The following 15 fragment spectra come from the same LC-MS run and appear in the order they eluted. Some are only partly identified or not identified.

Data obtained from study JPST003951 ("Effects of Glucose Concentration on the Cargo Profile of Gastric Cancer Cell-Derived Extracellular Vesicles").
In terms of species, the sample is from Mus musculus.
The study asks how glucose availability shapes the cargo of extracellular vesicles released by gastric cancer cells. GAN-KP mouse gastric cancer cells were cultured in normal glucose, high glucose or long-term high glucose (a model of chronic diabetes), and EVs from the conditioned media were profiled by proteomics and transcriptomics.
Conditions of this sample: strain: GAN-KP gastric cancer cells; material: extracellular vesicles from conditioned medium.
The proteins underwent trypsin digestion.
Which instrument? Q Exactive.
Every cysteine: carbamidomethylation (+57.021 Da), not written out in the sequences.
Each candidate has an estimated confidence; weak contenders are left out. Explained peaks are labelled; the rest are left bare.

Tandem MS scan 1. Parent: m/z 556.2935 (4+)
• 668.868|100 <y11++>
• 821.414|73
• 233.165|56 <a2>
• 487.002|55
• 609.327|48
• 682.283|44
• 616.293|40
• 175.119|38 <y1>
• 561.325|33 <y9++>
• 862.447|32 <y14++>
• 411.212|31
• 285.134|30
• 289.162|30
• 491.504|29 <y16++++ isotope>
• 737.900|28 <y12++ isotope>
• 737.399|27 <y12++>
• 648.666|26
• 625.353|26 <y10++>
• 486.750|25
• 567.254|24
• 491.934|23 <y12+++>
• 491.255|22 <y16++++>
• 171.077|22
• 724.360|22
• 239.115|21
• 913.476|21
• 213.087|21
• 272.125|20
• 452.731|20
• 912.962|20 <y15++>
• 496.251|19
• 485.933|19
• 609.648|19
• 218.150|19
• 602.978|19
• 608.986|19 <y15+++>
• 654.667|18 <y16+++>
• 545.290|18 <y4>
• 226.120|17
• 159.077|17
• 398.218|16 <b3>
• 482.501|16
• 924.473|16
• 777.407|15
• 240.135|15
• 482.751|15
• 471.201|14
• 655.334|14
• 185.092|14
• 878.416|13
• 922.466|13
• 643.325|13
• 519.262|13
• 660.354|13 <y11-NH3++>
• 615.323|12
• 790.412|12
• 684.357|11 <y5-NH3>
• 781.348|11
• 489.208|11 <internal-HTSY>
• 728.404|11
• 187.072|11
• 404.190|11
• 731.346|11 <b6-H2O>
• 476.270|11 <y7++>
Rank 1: LFHTSYHSQAVHIRPICR, probability 99%
Bond coverage: 10 of 17

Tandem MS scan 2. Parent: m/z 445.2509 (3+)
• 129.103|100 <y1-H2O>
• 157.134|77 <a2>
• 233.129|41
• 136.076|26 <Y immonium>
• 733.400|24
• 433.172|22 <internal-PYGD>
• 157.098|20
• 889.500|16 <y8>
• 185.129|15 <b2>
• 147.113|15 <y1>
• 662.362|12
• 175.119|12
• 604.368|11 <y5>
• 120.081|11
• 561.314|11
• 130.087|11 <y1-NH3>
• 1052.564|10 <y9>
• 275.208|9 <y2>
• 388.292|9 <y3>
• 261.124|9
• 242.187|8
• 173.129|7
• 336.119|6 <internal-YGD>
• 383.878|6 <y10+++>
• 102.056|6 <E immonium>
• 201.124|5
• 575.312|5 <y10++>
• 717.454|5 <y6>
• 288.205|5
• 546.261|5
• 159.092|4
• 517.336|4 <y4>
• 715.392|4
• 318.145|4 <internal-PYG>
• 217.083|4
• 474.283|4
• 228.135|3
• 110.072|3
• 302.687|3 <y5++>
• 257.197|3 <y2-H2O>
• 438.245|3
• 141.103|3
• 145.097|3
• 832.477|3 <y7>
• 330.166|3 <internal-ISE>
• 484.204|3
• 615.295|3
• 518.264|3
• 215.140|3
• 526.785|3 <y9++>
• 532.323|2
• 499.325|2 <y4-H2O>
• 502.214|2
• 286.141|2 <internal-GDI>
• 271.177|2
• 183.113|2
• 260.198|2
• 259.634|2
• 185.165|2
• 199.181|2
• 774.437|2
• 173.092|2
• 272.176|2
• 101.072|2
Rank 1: ALPYGDISELKK, probability 99%
Bond coverage: 10 of 11
Probable second peptide in the scan: GVATSWLR/2 at m/z 445.25, with 157.098 = b2; 175.119 = y1; 228.135 = b3; 288.205 = y2; 474.283 = y3; 561.314 = y4; 662.362 = y5; 733.400 = y6

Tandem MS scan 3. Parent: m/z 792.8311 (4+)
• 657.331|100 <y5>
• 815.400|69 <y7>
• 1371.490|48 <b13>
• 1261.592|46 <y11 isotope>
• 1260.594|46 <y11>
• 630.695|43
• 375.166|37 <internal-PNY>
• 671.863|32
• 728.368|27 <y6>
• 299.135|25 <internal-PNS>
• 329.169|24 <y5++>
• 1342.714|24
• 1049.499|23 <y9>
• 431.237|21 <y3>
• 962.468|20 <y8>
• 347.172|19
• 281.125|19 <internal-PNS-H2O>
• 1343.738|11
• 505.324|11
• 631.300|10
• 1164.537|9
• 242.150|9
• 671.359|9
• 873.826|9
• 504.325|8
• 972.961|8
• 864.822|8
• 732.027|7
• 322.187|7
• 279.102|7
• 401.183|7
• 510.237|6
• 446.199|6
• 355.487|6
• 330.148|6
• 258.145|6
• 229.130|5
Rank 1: DGPMCMHDNQGGAPNYYPNSFSAPEQQR, probability 90%
Bond coverage: 8 of 27

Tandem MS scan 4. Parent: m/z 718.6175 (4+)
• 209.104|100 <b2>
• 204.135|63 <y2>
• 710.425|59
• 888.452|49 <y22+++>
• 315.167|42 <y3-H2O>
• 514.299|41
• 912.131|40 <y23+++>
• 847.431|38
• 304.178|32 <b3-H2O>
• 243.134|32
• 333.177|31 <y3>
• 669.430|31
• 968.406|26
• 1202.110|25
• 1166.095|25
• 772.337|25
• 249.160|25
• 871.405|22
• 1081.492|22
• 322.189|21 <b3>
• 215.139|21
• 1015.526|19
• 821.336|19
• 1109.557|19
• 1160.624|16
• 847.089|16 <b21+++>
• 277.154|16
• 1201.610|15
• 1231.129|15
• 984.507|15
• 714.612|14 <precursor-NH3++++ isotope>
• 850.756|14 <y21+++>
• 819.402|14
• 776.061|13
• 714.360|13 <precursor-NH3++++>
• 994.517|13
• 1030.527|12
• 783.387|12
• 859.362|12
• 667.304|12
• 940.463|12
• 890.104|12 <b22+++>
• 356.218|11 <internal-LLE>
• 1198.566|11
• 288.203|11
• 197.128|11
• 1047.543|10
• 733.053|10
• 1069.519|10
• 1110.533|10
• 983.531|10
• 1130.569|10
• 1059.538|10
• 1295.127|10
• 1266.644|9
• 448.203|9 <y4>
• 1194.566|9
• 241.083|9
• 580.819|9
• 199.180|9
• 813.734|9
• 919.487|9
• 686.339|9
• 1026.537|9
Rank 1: HALLEEENRVWHLVRPTDEVDEGK, probability 90%
Bond coverage: 6 of 23

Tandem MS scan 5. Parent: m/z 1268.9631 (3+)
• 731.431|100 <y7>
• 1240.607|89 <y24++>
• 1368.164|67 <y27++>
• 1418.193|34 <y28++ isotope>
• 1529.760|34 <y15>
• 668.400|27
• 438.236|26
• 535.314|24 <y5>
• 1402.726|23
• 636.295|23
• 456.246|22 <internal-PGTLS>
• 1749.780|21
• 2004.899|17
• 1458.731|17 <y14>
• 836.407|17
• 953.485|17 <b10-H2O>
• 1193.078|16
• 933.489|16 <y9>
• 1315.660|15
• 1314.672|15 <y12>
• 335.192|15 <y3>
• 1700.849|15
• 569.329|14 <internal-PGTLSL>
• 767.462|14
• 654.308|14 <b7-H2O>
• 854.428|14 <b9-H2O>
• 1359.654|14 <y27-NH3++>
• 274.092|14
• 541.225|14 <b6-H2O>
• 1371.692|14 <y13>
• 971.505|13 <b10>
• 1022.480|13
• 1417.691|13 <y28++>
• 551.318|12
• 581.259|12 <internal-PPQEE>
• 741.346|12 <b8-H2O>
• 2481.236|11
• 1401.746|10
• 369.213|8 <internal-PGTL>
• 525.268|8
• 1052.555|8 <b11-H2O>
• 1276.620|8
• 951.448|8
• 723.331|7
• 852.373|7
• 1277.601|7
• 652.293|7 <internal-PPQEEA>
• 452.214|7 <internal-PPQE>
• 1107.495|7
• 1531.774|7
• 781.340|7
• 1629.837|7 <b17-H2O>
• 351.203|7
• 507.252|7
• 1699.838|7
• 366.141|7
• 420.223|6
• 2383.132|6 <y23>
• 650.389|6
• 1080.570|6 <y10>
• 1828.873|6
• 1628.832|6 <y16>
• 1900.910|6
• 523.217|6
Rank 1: ESSPGTLSLVVPSAPPQEEAEAVASGPHFSDPVSLSTK, probability 90%
Bond coverage: 14 of 37

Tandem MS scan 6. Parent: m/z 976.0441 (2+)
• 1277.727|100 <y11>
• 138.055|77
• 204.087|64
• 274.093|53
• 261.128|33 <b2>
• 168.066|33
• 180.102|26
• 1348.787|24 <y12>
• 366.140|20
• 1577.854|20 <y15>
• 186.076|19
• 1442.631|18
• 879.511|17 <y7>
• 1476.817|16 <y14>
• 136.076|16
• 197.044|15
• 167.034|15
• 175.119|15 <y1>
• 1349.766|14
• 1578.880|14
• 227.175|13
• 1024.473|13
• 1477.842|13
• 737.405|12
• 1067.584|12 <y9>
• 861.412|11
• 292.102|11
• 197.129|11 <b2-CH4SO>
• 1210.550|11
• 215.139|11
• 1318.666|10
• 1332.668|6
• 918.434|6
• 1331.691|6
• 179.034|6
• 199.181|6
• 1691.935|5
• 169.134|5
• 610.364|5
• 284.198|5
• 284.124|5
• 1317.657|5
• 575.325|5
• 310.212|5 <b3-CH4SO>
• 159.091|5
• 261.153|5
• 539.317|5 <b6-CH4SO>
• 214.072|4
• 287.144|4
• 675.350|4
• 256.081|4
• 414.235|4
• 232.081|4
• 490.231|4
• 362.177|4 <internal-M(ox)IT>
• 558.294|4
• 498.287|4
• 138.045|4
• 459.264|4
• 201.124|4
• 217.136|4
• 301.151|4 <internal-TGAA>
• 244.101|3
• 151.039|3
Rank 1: LM(ox)ITGAAPISTPVLTFFR, probability 90%
Bond coverage: 8 of 17

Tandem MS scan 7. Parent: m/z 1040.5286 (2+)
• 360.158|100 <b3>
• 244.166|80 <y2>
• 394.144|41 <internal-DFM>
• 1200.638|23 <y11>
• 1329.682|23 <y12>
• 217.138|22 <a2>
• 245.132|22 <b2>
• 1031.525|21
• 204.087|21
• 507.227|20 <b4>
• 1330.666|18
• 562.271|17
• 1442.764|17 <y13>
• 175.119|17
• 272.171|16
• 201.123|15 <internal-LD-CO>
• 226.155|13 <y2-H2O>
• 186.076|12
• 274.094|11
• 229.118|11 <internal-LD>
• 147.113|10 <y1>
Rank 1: MLDFMLEAVNNIKDAMPK, probability 90%
Bond coverage: 8 of 17

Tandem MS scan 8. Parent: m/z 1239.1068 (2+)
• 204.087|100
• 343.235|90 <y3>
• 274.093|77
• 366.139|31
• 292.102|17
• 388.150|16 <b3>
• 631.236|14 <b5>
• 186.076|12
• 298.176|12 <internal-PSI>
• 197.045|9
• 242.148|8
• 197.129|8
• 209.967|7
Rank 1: (pyro)-QFEENPSIISDLTGTSM(ox)WVPVK, probability 60%

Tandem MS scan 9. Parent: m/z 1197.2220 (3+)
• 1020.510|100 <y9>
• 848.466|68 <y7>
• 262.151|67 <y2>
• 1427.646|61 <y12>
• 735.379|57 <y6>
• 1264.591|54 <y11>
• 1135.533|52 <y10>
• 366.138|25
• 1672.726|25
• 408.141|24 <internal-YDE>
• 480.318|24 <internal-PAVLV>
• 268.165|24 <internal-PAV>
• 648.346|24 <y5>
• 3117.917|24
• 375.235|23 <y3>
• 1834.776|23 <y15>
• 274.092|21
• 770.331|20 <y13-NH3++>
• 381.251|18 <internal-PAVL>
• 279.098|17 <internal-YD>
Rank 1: EMPAVLVFKDDTYFVYDEYEDGDLSSWISR, probability 90%
Bond coverage: 10 of 29

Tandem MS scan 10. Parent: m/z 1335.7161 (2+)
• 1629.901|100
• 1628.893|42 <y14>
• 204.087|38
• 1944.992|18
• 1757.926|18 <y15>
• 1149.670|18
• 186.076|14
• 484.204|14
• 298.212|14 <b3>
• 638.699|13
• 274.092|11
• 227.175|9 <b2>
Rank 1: IIASDNLWEPISSSLLLDQELWK, probability 60%

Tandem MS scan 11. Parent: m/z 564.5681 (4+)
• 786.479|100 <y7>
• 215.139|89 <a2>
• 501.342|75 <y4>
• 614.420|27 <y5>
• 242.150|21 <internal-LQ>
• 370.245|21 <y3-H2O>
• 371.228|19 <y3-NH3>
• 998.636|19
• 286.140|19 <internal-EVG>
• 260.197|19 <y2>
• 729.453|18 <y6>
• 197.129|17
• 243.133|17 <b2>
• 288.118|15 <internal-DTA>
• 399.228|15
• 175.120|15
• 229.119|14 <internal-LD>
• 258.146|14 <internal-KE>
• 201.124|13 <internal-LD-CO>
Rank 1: EILDTALKEIDEVGDLLQLK, probability 90%
Bond coverage: 6 of 19

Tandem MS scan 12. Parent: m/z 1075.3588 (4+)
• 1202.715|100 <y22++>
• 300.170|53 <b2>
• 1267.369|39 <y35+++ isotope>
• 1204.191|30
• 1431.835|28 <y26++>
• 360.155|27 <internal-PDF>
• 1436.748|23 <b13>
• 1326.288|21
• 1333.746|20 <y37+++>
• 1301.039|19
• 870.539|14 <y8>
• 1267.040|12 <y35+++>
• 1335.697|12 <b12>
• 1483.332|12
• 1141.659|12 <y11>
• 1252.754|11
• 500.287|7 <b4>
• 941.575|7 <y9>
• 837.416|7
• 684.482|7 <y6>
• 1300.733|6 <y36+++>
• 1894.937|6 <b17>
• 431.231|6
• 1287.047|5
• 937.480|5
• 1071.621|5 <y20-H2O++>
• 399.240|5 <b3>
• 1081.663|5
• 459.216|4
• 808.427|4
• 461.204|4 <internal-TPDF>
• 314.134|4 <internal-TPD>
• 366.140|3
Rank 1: LWVTPGEREPAVTPDFVPFVQLRPLNVVAEAGEAVLLLR, probability 90%
Bond coverage: 10 of 38

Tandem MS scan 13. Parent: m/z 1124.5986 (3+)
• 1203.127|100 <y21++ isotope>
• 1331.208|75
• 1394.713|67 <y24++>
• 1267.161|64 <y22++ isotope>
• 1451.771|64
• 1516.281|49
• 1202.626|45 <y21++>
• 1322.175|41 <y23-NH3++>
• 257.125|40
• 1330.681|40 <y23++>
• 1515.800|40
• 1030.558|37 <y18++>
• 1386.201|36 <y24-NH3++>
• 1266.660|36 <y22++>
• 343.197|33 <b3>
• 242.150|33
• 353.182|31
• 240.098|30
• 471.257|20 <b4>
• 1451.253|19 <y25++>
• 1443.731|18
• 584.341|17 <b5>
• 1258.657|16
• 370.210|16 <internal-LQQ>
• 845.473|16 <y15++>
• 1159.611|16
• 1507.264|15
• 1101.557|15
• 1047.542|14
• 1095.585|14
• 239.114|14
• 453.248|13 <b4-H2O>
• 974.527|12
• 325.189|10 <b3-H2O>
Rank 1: TLQQLQQQSQELQEVLGETDRFLSQVLGR, probability 90%
Bond coverage: 8 of 28

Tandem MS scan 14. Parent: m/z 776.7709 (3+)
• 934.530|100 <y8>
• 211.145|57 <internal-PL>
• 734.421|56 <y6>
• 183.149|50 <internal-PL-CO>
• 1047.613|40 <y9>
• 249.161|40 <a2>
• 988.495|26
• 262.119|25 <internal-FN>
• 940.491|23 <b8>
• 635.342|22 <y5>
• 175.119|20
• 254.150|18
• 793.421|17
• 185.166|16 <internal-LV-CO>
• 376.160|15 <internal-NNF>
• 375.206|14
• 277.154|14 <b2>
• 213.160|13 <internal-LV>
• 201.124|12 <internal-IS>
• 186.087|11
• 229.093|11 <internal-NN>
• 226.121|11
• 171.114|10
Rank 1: YLFNFIAAMPLISLVNNFLK, probability 90%
Bond coverage: 6 of 19

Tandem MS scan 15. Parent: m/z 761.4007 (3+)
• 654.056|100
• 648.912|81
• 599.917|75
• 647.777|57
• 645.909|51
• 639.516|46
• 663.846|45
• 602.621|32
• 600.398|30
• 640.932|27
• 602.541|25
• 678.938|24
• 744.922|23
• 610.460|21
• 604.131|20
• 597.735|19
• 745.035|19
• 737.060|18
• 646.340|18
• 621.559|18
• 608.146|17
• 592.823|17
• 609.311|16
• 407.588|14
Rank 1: not identified